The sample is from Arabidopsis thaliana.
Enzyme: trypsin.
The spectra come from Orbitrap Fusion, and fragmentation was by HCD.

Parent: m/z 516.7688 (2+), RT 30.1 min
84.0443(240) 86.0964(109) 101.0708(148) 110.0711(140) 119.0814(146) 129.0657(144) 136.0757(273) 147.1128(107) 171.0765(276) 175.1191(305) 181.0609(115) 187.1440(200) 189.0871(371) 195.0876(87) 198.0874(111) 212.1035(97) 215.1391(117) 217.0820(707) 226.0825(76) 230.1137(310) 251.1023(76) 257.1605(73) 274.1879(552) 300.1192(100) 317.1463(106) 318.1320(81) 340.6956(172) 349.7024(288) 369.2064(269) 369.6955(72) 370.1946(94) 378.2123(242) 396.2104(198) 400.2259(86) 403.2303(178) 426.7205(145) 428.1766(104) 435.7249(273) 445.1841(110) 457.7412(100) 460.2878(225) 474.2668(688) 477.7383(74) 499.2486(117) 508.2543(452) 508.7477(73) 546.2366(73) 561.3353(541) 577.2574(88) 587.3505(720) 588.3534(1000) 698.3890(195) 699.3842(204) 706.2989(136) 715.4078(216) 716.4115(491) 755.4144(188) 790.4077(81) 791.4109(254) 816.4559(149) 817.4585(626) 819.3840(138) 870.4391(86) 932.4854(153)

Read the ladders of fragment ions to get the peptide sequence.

Precursor at m/z 516.7688 and 2+, hence neutral mass 1031.523 Da.

Start at 19.018 (water plus a proton) and follow the y series from the C-terminus:
y1 175.1191: +156.1013 = R
y2 274.1879: +99.0688 = V
y3 403.2303: +129.0424 = E
y4 474.2668: +71.0365 = A
y5 587.3505: +113.0837 = L/I
y6 715.4078: +128.0573 = Q
y7 816.4559: +101.0481 = T
Last y ion to MH+: 216.07 = possibly C + L/I, or D + T, or E + S (order not shown)

b series read N-terminus first; origin at a proton (1.007):
b2 217.0820: +216.0747 = possibly C + L/I, or D + T, or E + S (order not shown)
b3 318.1320: +101.0500 = T

Combined: (216.0747 Da)TQLAEVR. These steps give only the mass of each gap. L is written for L/I.

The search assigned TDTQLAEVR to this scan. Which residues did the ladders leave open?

216.0747: TD, 216.075 by calculation
Peptide mass: 1031.525 Da (calculated).

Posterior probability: 0.99
Peak labels:
y5+: 587.3505
b2+: 217.0820
y4+: 474.2668
y2+: 274.1879
p-NH3++: 508.2543
a2+: 189.0871
y1+: 175.1191
imm(E-H2O): 84.0443
y6+: 715.4078
y6-NH3+: 698.3890
y3+: 403.2303
y7+: 816.4559
imm(Q): 101.0708
imm(L/I): 86.0964
b4-H2O+: 428.1766
b3-H2O+: 300.1192
b3+: 318.1320
y2-NH3+: 257.1605